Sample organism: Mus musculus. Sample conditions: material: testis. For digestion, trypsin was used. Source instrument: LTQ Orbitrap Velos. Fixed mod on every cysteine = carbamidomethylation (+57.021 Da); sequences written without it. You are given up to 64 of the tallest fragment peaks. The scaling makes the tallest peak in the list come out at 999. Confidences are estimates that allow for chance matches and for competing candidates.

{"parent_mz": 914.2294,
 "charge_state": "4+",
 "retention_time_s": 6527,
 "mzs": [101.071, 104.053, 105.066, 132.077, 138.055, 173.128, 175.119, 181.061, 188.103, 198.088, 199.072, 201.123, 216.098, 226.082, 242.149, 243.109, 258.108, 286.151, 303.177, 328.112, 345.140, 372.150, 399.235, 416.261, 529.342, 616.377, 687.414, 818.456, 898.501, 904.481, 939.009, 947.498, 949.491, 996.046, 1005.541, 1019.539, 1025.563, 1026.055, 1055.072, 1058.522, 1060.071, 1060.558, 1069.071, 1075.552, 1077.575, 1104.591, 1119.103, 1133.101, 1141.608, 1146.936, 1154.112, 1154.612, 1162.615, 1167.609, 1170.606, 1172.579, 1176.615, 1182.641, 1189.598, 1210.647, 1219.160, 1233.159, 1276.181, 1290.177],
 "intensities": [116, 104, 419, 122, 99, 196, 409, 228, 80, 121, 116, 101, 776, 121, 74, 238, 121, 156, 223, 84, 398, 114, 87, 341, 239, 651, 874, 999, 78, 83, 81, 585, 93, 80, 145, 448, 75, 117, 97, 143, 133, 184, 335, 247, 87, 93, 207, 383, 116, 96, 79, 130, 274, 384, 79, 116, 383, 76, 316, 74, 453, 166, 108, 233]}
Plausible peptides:
* SQELSNLRLENQLLRNEVQSLNQEMASLLQR - 0.99
Monoisotopic mass: 3652.8955 Da
Source protein: Golgin subfamily A member 5 (Golga5, Q9QYE6)
Location: 219-249
Peaks accounted for:
imm(Q) 101.071
imm(M) 104.053
internal LS-CO 173.128
y1 175.119
a2 188.103
b2-H2O 198.088
b2-NH3 199.072
internal LS 201.123
b2 216.098
internal QL 242.149
internal NQ 243.109
internal QE 258.108
y2-NH3 286.151
y2 303.177
b3-NH3 328.112
b3 345.140
internal ENQ 372.150
y3-NH3 399.235
y3 416.261
y4 529.342
y5 616.377
y6 687.414
y7 818.456
y8 947.498
b17++ 1019.539
y9-NH3 1058.522
b18-H2O++ 1060.071
b18-NH3++ 1060.558
b18++ 1069.071
y9 1075.552
b19++ 1133.101
y29+++ 1146.936
b20-H2O++ 1167.609
b10 1170.606
y10-NH3 1172.579
b20++ 1176.615
y10 1189.598
b21++ 1233.159
b22++ 1290.177